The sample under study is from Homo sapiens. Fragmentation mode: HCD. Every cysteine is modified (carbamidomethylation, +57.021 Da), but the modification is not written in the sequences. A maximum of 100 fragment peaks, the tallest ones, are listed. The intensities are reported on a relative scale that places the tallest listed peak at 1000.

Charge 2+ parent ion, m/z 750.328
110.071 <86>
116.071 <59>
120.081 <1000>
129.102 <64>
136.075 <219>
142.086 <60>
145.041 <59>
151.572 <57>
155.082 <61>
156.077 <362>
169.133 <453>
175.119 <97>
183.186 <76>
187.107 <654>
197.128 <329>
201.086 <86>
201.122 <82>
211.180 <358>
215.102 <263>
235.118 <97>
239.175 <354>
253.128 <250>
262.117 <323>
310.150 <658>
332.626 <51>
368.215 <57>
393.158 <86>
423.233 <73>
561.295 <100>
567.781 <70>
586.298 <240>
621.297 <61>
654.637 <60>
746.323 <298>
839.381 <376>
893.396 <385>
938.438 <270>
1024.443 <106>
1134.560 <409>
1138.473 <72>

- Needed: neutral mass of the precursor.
  1498.641 Da, calculated as (m/z − 1.00728) × 2.

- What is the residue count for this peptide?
  12 amino acid residues.

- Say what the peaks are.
  y1 +H (156.077), y2 +P (253.128), y3 +G (310.150), y4 +L (423.233), y5 +Y (586.298), y6 +C (746.323), y7 +F (893.396), y8 +M (1024.443), y9 +N (1138.473), b2 +DV (215.102), y2-H2O (235.118), a2 (187.107), internal-GP (155.082), internal-FN (262.117), internal-FNM (393.158), immonium H (110.071), immonium F (120.081), immonium Y (136.075)

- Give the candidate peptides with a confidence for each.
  {"DVFNMFCYLGPH": "99%"}

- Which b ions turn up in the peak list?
  b2.

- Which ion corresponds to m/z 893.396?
  What appears at m/z 893.396 is y7, namely the last 7 residues (FCYLGPH), charge 1+.

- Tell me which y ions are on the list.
  y1, y2, y3, y4, y5, y6, y7, y8 and y9.

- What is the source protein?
  THO complex subunit 2 (THOC2, Q8NI27), residues 430 to 441.